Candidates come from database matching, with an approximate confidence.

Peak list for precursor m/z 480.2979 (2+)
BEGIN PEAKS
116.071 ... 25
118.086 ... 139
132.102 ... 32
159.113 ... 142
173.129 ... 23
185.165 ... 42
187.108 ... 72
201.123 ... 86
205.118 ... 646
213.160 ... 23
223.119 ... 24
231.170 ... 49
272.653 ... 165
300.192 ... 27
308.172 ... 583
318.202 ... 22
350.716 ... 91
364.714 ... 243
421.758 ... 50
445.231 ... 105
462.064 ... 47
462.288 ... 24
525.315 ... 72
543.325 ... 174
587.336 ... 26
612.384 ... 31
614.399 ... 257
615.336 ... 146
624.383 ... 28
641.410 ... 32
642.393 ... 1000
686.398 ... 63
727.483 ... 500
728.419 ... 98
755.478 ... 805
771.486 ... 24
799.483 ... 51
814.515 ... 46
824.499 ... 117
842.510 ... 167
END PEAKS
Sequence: RVISSVISV (0.70); else SRVLSVISV (0.25)
More than one peptide fits the precursor and some of the fragments.
Interpreted peaks, taking the likeliest candidate:
| m/z | ion |
|---|---|
| 642.393 | b6 |
| 755.478 | b7 |
| 205.118 | y2 |
| 727.483 | a7 |
| 614.399 | a6 |
| 543.325 | b5 |
| 842.510 | b8 |
| 118.086 | y1 |
| 824.499 | b8-18 |
| 201.123 | int. IS |
| 525.315 | b5-18 |
| 187.108 | y2-18 |
| 421.758 | b8^2 |
| 814.515 | a8 |
| 185.165 | int. VI-28 |
| 624.383 | b6-18 |
| 300.192 | y3-18 |
| 213.160 | int. VI |
| 173.129 | int. IS-28 |
| 318.202 | y3 |
Likely co-fragmented peptide: HAVHVALVL [z=2] - y1 132.102, y2 231.170, b3 308.172, b4 445.231, b6 615.336, b7 728.419

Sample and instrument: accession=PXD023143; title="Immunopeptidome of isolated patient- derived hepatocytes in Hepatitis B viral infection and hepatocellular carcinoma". The specimen is from Homo sapiens. The study maps HLA class I peptides presented by primary hepatocytes isolated from liver tissue of patients with HBV infection and/or hepatocellular carcinoma, to find HBV-derived and tumour-associated antigen peptides for immunotherapy. Hepatocytes from tumour-free and tumour tissues were isolated without perfusion, HLA-I complexes were immunoprecipitated, and the eluted peptides were identified by LC-MS/MS. Experimental condition: extract: HLA-I bound peptides (immunoprecipitation). Digestion enzyme: none used. Peptides were fragmented with HCD and the spectra were recorded on Orbitrap Fusion Lumos.